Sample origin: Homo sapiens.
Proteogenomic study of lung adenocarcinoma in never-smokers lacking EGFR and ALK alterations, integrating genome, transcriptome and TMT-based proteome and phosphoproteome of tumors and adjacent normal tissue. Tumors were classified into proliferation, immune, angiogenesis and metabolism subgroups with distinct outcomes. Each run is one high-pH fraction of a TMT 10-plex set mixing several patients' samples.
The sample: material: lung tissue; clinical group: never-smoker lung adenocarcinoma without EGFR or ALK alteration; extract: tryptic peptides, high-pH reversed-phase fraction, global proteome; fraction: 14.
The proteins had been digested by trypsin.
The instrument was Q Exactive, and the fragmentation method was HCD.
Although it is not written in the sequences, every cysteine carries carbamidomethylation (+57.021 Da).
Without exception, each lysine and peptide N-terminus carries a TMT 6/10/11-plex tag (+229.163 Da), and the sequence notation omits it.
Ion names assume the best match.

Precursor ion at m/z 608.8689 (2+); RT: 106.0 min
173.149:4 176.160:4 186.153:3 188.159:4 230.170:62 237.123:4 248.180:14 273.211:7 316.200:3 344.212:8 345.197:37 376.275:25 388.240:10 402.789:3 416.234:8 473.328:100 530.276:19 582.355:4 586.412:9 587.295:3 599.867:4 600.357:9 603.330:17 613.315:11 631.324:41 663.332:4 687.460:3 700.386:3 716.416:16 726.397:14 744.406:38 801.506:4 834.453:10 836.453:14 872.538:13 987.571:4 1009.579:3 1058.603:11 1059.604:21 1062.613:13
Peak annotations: 376.275 y1 +K, 473.328 y2 +P, 586.412 y3 +L, 687.460 y4 +T, 801.506 y5 +N, 872.538 y6 +A, 345.197 b1 +D, 416.234 b2 +A, 530.276 b3 +N, 631.324 b4 +T, 744.406 b5 +L, 613.315 b4-H2O, 726.397 b5-H2O, 388.240 a2, 603.330 a4, 716.416 a5, 599.867 p-H2O++, 600.357 p-NH3++, 230.170 cleaved tag
Ranked matches:
1. DANTLPK (firm)
Mods: only the fixed ones; Chemical formula: C48[13C]8H95N11[15N]2O16; Monoisotopic mass: 1215.7229 Da; Cleavages seen: 6 of 6; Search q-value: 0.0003; Species: Homo sapiens